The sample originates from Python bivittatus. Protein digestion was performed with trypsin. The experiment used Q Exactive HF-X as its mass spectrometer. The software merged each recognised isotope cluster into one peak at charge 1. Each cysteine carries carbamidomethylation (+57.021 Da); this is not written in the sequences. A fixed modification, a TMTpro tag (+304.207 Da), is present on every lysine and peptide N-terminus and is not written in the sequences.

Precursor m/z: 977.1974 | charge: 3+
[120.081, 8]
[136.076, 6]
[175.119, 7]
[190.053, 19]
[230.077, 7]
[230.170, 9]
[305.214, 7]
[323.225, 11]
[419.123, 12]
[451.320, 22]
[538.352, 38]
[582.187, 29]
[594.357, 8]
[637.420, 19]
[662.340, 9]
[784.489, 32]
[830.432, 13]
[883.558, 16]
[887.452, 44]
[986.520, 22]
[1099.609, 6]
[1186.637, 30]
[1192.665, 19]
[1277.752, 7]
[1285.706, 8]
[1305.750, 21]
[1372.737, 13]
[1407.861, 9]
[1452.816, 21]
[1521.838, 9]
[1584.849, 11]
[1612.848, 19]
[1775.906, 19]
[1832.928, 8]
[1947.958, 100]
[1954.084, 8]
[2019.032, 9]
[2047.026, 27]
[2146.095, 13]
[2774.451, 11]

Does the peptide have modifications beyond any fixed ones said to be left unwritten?
No, nothing to report.

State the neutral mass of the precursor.
2928.570 Da, i.e. (m/z − 1.00728) × 3.

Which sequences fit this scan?
TRPELYQLFCYGDVVFVSK (high, 99%)

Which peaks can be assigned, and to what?
451.320 is y1 | 538.352 is y2 | 637.420 is y3 | 784.489 is y4 | 883.558 is y5 | 1192.665 is b7 | 1305.750 is b8 | 1452.816 is b9 | 1612.848 is b10 | 1775.906 is b11 | 1832.928 is b12 | 1947.958 is b13 | 2047.026 is b14 | 2146.095 is b15 | 1277.752 is a8 | 1584.849 is a10 | 2019.032 is a14 | 120.081 is Imm-F | 136.076 is Imm-Y | 305.214 is cleaved tag

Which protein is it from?
Ketohexokinase (KHK, A0A9F2KWJ7), residues 175 to 193.